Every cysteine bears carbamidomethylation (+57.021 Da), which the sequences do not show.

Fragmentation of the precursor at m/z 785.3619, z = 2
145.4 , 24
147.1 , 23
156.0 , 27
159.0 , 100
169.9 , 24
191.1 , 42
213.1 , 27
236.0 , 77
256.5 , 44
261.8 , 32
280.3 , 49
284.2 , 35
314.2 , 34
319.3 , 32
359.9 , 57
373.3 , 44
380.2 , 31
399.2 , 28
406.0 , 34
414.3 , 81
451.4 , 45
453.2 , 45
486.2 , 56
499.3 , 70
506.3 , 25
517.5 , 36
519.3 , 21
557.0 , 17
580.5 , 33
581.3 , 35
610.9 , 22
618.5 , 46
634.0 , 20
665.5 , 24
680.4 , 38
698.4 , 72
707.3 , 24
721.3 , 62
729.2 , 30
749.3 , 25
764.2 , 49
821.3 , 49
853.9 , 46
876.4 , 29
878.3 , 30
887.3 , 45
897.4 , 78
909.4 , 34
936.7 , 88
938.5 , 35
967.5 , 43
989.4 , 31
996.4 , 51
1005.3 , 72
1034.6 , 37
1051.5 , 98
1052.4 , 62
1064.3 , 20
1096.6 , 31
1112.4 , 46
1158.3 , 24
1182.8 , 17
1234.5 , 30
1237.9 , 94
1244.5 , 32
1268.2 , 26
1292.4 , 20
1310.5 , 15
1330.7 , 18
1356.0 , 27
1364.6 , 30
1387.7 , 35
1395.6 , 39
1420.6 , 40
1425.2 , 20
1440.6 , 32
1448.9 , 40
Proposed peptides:
- ITSTFDRDDEGWK [98%]
Modifications: none
Theoretical neutral mass: 1568.7107 Da
Error: -0.9 ppm
Organism: Danio rerio
Measured neutral mass: 1568.709 Da
Residues whose order the peaks leave open: T2-D6, E10-W12
Assignments:
159.0,imm W
1051.5,b9
936.7,b8
1052.4,b9 isotope
284.2,b3-H2O
729.2,y12 2+
749.3,y6
665.5,b6
147.1,y1
519.3,y4

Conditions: organism=Danio rerio. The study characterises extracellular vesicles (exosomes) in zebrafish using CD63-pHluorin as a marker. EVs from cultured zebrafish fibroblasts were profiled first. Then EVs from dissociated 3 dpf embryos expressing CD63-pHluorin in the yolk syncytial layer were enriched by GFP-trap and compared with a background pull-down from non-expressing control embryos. For digestion, trypsin was used. Spectra were recorded on LTQ Orbitrap using HCD fragmentation. MS2 resolution: low (0.5 m/z tolerance).